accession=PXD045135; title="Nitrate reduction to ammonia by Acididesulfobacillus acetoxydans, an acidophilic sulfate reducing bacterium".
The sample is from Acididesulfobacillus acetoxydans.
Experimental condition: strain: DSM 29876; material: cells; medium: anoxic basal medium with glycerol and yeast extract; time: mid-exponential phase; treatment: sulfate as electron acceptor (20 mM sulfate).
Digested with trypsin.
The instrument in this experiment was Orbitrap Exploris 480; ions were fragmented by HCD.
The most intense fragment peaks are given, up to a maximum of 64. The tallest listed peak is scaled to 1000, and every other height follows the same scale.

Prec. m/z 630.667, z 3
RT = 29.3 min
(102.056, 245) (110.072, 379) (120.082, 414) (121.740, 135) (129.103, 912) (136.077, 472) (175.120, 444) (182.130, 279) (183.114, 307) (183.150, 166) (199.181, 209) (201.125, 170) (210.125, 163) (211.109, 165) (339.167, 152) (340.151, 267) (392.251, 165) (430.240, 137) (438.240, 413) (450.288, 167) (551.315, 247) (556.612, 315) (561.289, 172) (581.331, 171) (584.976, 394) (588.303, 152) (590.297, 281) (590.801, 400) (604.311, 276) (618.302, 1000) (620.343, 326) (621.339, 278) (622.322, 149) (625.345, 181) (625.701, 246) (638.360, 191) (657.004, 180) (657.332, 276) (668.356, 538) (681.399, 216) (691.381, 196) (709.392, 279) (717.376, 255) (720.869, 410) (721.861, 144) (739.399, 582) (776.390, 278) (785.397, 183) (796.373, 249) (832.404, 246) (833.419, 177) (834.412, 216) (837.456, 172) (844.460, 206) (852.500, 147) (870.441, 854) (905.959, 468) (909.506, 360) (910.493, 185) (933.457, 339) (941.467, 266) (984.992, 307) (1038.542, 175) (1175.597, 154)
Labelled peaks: 175.120 (y1 +R) | 430.240 (y4 +TGP) | 561.289 (y5 +M) | 618.302 (y6 +G) | 717.376 (y7 +V) | 832.404 (y8 +D) | 933.457 (y9 +T) | 681.399 (b7) | 844.460 (b8 +Y) | 199.181 (a2) | 136.077 (imm. Y)
Peptide call: ILPQGTAYITDVGMTGPR
Confidence in the match: 99%
Calculated monoisotopic mass: 1888.9717 Da
Intensity explained: 20%
Bonds covered: 9 of 17
Protein: Metallophosphoesterase (DEACI_0365, A0A8S0X6F9)
Location: 185-202